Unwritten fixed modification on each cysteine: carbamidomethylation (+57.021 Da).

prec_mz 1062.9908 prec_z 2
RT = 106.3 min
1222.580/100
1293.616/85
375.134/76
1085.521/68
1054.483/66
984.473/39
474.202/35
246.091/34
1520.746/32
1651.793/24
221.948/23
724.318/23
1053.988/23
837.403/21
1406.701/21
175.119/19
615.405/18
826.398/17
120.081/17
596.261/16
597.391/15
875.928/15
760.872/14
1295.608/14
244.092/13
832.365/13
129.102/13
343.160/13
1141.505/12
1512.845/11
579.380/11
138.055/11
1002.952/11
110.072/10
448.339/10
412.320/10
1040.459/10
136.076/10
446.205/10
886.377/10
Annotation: imm. H (110.072), imm. F (120.081), y1 (175.119), NE internal (244.092), b2 (246.091), NEV internal (343.160), b3 (375.134), a4 (446.205), b4 (474.202), y4 (596.261), y5 (724.318), y12++ (760.872), y13++ (826.398), b7 (832.365), y6 (837.403), y14++ (875.928), b8-NH3 (886.377), y7 (984.473), b9 (1040.459), prec-H2O++ (1053.988), prec-NH3++ (1054.483), y8 (1085.521), b10 (1141.505), y9 (1222.580), y10 (1293.616), y11 (1406.701), y12 (1520.746), y13 (1651.793)
Best match: MNEVMNLAHTFLQNFCR (confidence 0.99)
Mods: only the fixed ones
Elemental formula: C91H141N27O26S3
Calculated mass: 2123.9703 Da
Precursor mass error: -1.5 ppm
Cleavages seen: 13 of 16
Protein match: Inositol 1,4,5-trisphosphate-gated calcium channel ITPR2 (ITPR2, Q14571)
Taxon: Homo sapiens
Precursor neutral mass: 2123.967 Da

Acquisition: The biological material was derived from Homo sapiens. Cleavage enzyme: trypsin. Frag. method: HCD.